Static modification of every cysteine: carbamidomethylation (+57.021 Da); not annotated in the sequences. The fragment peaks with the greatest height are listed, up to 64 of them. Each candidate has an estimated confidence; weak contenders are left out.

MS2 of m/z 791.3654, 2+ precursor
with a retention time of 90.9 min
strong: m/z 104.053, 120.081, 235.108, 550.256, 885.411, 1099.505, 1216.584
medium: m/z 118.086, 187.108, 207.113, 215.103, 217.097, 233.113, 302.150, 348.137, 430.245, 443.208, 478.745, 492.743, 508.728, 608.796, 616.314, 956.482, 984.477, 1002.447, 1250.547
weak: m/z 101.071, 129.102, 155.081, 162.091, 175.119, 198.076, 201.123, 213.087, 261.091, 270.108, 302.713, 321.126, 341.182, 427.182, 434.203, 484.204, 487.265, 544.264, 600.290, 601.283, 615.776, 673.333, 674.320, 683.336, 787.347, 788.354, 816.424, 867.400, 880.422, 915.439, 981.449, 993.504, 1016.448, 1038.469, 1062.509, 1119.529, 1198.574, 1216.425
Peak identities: 104.053 (immonium M); 118.086 (y1); 120.081 (immonium F); 155.081 (int. PG); 207.113 (a2); 213.087 (int. PD); 215.103 (y2-18); 217.097 (b2-18); 233.113 (y2); 235.108 (b2); 270.108 (int. GPD); 302.150 (int. PGF); 348.137 (b3-18); 427.182 (int. PDVD); 430.245 (int. PGFK); 487.265 (int. PGFKG); 544.264 (y5); 601.283 (y6); 608.796 (y12^2+); 674.320 (y13^2+); 787.347 (y8); 915.439 (y9); 981.449 (b9); 1038.469 (b10); 1062.509 (y10); 1119.529 (y11); 1198.574 (y12-18); 1216.584 (y12); 1250.547 (b12)
Proposed sequence: FSMPGFKGEGPDVDV
Conf.: very strong
Chemical formula: C71H104N16O23S | Mass error: -1.2 ppm | Order not shown by the fragments: F1-S2, G8-E9, P11-D12

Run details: Biological source: Homo sapiens. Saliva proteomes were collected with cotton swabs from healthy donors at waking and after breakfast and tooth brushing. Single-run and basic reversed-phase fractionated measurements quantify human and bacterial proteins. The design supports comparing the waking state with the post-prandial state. Conditions of this sample: material: saliva; clinical group: healthy; fraction: 8. Fragmentation: HCD.